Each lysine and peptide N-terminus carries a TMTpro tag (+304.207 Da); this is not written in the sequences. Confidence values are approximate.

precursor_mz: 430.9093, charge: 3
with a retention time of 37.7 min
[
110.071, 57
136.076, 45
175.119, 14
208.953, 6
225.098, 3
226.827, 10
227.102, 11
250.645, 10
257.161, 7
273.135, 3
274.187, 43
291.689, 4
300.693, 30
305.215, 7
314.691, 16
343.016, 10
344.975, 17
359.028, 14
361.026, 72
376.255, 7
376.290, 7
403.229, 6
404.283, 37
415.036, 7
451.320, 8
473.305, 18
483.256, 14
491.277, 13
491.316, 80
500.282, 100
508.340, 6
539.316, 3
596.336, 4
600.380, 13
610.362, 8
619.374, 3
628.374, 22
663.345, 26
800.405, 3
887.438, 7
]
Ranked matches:
1. VSHYPEVR (0.99)
Formula: C52[13C]7H92N14[15N]2O16
Theoretical neutral mass: 1289.7053 Da
Precursor error: +0.6 ppm
Bonds covered: 7 of 7
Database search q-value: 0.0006
Source protein: Cytidylate kinase (cmk, Q6MP09)
Species: Bdellovibrio bacteriovorus
Measured neutral mass: 1289.706 Da
Peak identities: 110.071 [Imm-H] | 136.076 [Imm-Y] | 175.119 [y1] | 225.098 [int. SH] | 227.102 [int. PE] | 250.645 [y4^2] | 257.161 [y2-17] | 274.187 [y2] | 305.215 [tag ion] | 314.691 [b3^2] | 376.290 [a1] | 403.229 [y3] | 404.283 [b1] | 473.305 [b2-18] | 483.256 [y4-17] | 491.316 [b2] | 500.282 [y4] | 600.380 [a3] | 610.362 [b3-18] | 628.374 [b3] | 663.345 [y5] | 800.405 [y6] | 887.438 [y7]

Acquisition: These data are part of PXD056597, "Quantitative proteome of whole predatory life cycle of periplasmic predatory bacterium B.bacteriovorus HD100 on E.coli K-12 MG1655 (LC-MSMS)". The biological source of the sample is Bdellovibrio bacteriovorus HD100. Conditions of this sample: strain: HD100 and K-12 MG1655; material: cell pellet; genotype: wild type; medium: Ca/HEPES buffer. Proteins were digested with trypsin. MS instrument: Orbitrap Fusion Lumos.